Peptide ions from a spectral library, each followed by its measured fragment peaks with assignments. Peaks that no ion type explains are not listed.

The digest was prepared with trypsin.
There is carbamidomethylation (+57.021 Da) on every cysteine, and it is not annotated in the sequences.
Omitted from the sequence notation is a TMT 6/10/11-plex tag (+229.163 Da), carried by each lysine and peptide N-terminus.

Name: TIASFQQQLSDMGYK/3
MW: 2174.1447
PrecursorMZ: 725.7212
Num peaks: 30
120.081 966 Imm-F
136.076 142 Imm-Y
207.112 78 int SF-CO
214.154 73 int QL-CO
230.170 687 whole tag
235.107 61 int SF
242.149 42 int QL
257.124 286 int QQ
276.134 134 int FQ
331.217 199 b1
376.275 771 y1
416.305 57 a2
444.300 272 b2
515.338 499 b3
539.337 332 y2
574.374 59 a4
584.358 443 b4-H2O
596.359 697 y3
602.369 999 b4
721.442 162 a5
727.399 380 y4
731.428 174 b5-H2O
749.437 482 b5
842.425 169 y5
849.501 82 a6
877.495 491 b6
929.458 344 y6
1005.553 113 b7
1042.538 116 y7
1133.607 46 b8
Conf.: 99%

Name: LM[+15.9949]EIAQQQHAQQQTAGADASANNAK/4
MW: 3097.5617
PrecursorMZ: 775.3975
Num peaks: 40
110.071 192 Imm-H
159.076 137 int AS
173.092 67 int TA
186.087 72 int AN
187.071 107 int AD
200.103 112 int AQ
230.170 392 whole tag
244.092 153 int GAD
257.124 101 int QQ
315.129 155 int AGAD
343.254 100 b1
376.275 999 y1
447.312 826 y2
544.328 113 y3-NH3
555.334 75 b3-CH4SO
561.355 532 y3
619.332 262 b3
658.371 250 y4-NH3
662.847 175 b9++
668.419 72 b4-CH4SO
675.397 608 y4
698.365 202 b10++
729.407 152 y5-NH3
732.414 224 b4
746.435 274 y5
762.394 524 b11++
803.452 183 b5
816.439 173 y6-NH3
826.423 344 b12++
833.466 248 y6
881.941 66 b13-NH3++
887.473 88 y7-NH3
890.452 257 b13++
931.509 105 b6
931.971 155 b14-H2O++
967.986 70 b15-NH3++
1005.008 72 b16++
1059.568 77 b7
1123.630 83 b8-CH4SO
1187.630 140 b8
Conf.: 99%

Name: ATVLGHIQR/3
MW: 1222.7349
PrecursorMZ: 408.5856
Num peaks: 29
110.071 999 Imm-H
112.087 52 Imm-R-NH3
158.092 74 y1-NH3
167.093 66 int GH-CO
175.119 332 y1
195.087 171 int GH
223.155 71 int HI-CO
230.170 628 whole tag
242.149 43 int IQ
251.150 34 int HI
277.164 108 y4++
286.151 70 y2-NH3
301.207 181 b1
303.177 122 y2
305.676 55 y5++
308.171 97 int LGH
374.260 81 a2
384.243 51 b2-H2O
402.254 550 b2
416.261 318 y3
473.327 166 a3
483.313 268 b3-H2O
501.323 378 b3
553.321 53 y4
586.411 33 a4
610.341 250 y5
614.407 130 b4
671.427 139 b5
723.423 79 y6
Conf.: 99%

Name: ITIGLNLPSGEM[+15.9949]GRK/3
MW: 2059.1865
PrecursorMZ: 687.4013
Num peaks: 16
230.170 739 whole tag
285.155 52 int GLN
295.202 40 y3++
315.259 200 a1
343.254 199 b1
376.275 218 y1
444.301 145 b2
557.385 89 b3
614.407 198 b4
666.069 999 parent-CH4SO+++
727.490 162 b5
813.539 46 a6
841.534 308 b6
945.531 40 y7-CH4SO
954.617 112 b7
1042.584 224 y8-CH4SO
Conf.: 99%

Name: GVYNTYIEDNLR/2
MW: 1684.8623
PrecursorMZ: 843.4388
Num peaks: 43
112.087 69 Imm-R-NH3
136.075 464 Imm-Y
157.108 43 y1-H2O
158.092 167 y1-NH3
175.119 637 y1
200.139 117 int NL-CO
228.134 83 int NL
230.076 69 int DN
230.170 588 whole tag
259.196 70 a1
271.176 103 y2-NH3
287.191 582 b1
288.202 117 y2
358.264 470 a2
361.150 42 int YNT-H2O
379.161 71 int YNT
385.218 195 y3-NH3
386.259 470 b2
402.245 999 y3
500.246 61 y4-NH3
517.272 234 y4
521.328 119 a3
549.321 236 b3
635.367 68 a4
646.314 73 y5
663.365 344 b4
736.418 150 a5
746.398 99 b5-H2O
759.398 62 y6
764.412 468 b5
834.430 48 parent-H2O++
834.926 69 parent-NH3++
899.481 136 a6
909.460 49 b6-H2O
922.460 87 y7
927.474 336 b6
1023.508 94 y8
1040.559 90 b7
1137.549 95 y9
1169.594 48 b8
1284.631 150 b9
1300.606 131 y10
1399.673 66 y11
Conf.: 99%

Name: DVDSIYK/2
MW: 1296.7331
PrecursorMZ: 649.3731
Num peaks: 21
136.076 40 Imm-Y
230.170 999 whole tag
345.197 416 b1
376.275 585 y1
416.270 82 a2
444.265 112 b2
539.338 312 y2
559.292 599 b3
618.330 38 a4
628.313 67 b4-H2O
640.367 39 parent-H2O++
646.324 300 b4
652.424 65 y3
731.412 120 a5
739.454 297 y4
741.399 74 b5-H2O
759.407 164 b5
854.482 109 y5
894.478 36 a6
922.471 82 b6
953.547 77 y6
Conf.: 99%